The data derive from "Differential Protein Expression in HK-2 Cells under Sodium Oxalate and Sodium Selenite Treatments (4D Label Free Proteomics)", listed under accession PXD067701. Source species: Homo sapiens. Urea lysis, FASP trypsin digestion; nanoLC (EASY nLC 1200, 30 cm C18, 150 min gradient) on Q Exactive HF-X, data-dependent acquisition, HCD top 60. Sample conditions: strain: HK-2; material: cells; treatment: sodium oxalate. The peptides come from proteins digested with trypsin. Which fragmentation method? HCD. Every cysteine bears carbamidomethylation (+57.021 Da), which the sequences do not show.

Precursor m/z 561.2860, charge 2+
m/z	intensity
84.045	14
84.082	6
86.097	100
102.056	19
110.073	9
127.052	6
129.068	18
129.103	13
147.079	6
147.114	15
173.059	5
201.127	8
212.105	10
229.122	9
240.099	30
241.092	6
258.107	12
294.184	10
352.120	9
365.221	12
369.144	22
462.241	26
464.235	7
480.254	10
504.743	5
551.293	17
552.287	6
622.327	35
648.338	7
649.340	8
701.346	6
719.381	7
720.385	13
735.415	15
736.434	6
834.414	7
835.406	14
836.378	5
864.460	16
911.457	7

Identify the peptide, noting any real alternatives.
#1 EQELAADAFK - 99%

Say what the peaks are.
84.045  Imm-E-18
84.082  Imm-K-17
86.097  Imm-L/I
102.056  a1
129.103  y1-18
147.114  y1
240.099  b2-18
258.107  b2
294.184  y2
365.221  y3
369.144  b3-18
462.241  y4-18
480.254  y4
551.293  y5
552.287  precursor-18(2+)
622.327  y6
735.415  y7
864.460  y8

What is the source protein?
Glucosidase 2 subunit beta (PRKCSH, P14314), residues 210 to 219.